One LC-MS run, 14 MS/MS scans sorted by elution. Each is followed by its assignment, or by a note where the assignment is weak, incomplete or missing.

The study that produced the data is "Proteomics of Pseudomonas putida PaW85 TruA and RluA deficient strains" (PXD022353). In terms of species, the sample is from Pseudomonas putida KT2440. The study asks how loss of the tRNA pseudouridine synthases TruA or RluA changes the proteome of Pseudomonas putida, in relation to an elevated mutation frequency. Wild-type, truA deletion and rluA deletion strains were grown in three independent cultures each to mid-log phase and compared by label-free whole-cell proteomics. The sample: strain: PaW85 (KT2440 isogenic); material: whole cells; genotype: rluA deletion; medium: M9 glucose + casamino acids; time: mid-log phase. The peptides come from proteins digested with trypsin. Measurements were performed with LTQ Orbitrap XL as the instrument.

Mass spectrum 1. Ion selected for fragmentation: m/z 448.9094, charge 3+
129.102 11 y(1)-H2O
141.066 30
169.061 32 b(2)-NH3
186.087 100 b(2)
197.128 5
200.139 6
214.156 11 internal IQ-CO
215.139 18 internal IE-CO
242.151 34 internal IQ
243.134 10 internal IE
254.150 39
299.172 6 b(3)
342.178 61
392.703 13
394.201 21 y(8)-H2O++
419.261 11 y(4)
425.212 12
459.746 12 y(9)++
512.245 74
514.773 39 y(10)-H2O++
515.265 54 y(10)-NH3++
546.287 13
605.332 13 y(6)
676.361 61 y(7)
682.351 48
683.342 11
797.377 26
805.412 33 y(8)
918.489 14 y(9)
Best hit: ANIQIEAADKSGK (0.99)
Elemental formula: C56H97N17O21; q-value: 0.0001

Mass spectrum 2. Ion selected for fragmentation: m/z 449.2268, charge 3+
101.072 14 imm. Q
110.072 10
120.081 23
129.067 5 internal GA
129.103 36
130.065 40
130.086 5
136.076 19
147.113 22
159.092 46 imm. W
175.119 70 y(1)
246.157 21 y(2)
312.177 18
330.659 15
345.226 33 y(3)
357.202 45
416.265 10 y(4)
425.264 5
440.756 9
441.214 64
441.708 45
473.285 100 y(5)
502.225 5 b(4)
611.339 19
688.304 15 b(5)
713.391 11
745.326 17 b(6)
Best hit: DTREWGQGAVAR (0.99)
Elemental formula: C56H88N20O19; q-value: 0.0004

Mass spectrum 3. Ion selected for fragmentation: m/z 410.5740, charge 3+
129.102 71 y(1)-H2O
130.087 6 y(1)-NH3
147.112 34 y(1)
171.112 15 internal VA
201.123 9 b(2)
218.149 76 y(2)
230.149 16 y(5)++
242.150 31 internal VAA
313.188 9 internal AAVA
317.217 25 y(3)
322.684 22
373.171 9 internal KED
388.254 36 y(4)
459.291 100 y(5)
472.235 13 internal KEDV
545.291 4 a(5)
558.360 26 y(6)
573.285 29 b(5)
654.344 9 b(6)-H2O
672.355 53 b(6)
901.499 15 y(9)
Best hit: VTKEDVVAAVAK (0.99)
Elemental formula: C54H96N14O18; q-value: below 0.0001

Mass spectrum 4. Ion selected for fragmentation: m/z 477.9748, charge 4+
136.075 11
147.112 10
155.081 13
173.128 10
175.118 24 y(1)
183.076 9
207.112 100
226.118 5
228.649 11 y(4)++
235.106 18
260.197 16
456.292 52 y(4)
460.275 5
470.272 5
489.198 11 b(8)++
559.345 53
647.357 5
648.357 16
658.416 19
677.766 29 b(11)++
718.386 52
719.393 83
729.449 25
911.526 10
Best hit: MRNHAHDDFDDVPALR (0.90)
Elemental formula: C80H121N27O26S; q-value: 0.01

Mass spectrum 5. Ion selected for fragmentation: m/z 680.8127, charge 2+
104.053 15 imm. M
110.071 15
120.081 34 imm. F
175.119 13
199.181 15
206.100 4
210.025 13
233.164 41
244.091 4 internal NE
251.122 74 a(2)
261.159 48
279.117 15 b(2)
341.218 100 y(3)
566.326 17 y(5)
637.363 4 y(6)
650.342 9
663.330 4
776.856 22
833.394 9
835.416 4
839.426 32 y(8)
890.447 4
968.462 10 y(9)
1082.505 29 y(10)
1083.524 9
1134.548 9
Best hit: MFNESDAPQPPK (0.99)
Elemental formula: C59H89N15O20S; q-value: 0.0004

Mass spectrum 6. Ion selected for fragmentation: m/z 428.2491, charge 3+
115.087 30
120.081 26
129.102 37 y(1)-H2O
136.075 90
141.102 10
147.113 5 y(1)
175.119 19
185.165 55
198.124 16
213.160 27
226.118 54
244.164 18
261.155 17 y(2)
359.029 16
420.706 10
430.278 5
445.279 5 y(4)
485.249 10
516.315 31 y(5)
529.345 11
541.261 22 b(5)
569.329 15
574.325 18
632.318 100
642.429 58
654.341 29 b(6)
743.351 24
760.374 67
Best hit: KGEPELLAAINK (0.90)
Elemental formula: C57H99N15O18; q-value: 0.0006

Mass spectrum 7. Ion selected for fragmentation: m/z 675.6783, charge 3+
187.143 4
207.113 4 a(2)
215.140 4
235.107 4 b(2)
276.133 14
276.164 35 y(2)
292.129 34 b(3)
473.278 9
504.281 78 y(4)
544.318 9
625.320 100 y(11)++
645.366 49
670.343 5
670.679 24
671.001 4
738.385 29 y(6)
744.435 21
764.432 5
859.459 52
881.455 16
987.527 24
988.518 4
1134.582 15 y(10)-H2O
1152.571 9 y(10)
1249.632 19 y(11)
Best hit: AYGIAATGAPPMSVPHLDTR (0.90)
Elemental formula: C89H141N25O27S; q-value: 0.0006
Another precursor seems to contribute: ITFQDVTAGQLR (2+), giving b(2) = 215.140; y(4) = 473.278; y(5) = 544.318; y(6) = 645.366; y(7) = 744.435; y(8) = 859.459

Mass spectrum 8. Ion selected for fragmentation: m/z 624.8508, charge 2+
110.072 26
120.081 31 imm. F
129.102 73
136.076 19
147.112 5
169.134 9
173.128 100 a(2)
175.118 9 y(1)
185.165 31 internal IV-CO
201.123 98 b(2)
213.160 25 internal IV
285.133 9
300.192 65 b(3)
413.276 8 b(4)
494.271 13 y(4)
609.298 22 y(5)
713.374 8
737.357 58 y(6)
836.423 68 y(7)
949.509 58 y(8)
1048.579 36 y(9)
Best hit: SIVLVQDAFTR (0.99)
Elemental formula: C56H93N15O17; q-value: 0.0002

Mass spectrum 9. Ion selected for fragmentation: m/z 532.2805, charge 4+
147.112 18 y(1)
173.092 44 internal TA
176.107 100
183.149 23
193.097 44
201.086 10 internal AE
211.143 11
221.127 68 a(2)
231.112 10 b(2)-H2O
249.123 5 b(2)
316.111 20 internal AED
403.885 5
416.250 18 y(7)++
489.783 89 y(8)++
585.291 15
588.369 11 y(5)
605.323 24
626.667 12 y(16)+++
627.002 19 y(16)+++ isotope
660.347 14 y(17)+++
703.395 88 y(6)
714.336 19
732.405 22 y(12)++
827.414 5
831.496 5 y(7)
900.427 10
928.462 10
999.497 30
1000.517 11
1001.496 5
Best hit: FTAEDVKEIDFKDLNTLK (0.90)
Elemental formula: C96H152N22O32; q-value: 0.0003

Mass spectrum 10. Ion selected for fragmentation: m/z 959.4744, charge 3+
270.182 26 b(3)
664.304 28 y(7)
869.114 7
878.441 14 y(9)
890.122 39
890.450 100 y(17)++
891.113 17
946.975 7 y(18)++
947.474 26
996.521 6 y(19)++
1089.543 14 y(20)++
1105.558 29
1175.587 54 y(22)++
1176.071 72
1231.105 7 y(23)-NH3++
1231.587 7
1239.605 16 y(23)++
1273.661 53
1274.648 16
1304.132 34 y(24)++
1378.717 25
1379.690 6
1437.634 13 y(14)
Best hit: GLVEQGDWVILTKGDSYHTIGGTNGMK (0.90)
Elemental formula: C126H198N34O41S; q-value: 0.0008

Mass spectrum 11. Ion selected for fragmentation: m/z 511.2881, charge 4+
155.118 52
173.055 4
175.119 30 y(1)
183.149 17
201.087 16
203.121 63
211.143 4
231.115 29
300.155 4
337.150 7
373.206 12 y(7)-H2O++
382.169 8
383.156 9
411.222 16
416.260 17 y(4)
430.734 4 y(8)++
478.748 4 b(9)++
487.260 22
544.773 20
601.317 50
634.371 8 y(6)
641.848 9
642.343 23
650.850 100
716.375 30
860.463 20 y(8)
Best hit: LAKGETLDQLLPEAFAVAR (0.45); or LAKGETLDQILPEAFAVAR (0.45)
Mass alone cannot separate the I and L versions.

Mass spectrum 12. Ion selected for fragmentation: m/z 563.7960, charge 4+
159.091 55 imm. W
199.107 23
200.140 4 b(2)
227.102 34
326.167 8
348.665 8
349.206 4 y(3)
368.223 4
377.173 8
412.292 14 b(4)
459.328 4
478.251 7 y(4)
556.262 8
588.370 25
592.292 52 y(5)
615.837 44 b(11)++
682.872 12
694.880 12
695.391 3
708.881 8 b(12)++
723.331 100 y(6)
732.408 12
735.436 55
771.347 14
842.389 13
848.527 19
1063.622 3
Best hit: KAIVEFKEGLDWLMNETTK (0.90)
Elemental formula: C102H162N24O31S; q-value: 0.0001

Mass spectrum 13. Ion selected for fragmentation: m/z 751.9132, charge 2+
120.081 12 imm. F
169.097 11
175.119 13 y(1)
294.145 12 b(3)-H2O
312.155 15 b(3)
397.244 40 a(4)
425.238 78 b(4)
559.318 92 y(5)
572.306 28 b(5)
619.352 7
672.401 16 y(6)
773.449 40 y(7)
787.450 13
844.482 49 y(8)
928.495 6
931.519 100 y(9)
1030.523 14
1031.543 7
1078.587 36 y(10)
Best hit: [-17.0265]-QTVLFSATLPSSIR (0.99)
Elemental formula: C68H111N17O21; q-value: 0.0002

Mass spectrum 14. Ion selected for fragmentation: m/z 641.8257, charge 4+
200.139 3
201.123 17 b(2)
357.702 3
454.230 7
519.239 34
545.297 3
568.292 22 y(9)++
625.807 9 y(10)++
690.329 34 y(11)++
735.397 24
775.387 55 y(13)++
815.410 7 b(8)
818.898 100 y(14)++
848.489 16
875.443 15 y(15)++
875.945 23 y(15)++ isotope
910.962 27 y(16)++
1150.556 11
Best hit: ISDVSEIALSGLEDIEGYDRLNR (0.90)
Elemental formula: C109H178N30O41; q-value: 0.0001